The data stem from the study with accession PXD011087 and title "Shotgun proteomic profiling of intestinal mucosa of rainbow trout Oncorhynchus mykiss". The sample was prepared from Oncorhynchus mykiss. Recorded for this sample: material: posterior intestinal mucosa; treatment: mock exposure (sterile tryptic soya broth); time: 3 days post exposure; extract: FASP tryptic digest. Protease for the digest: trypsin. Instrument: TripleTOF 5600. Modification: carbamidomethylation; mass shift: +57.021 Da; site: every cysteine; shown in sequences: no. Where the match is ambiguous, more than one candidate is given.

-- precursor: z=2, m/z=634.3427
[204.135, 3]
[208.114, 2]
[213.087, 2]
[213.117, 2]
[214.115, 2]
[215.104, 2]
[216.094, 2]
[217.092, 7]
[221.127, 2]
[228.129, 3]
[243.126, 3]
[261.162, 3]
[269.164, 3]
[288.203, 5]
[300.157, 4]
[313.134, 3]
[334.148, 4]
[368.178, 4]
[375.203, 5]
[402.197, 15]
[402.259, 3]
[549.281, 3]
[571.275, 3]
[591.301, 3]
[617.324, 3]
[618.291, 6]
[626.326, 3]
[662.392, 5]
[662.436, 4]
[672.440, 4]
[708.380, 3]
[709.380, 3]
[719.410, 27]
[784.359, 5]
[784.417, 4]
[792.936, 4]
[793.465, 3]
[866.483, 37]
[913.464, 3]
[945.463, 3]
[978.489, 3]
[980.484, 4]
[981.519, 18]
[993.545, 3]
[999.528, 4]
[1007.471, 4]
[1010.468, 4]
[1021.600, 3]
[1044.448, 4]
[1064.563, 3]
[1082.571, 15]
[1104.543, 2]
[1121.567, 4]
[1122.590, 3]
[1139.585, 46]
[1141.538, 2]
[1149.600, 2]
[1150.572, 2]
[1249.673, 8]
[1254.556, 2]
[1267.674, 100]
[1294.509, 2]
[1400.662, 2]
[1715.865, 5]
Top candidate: KGTDFGFLNLR (0.99)
Theoretical neutral mass: 1266.6721 Da; Precursor error: -1.0 ppm; Bond coverage: 7 of 10; Order not fixed by the main ion series: F7-N9, L10-R11
Fragment matches:
288.20: y2
662.39: y5
719.41: y6
866.48: y7
981.52: y8
1082.57: y9
1139.59: y10
402.20: b4
980.48: b9
1064.56: y9-H2O
1121.57: y10-H2O
269.16: b3-H2O
368.18: b7-H2O++
1267.67: precursor
375.20: FLN internal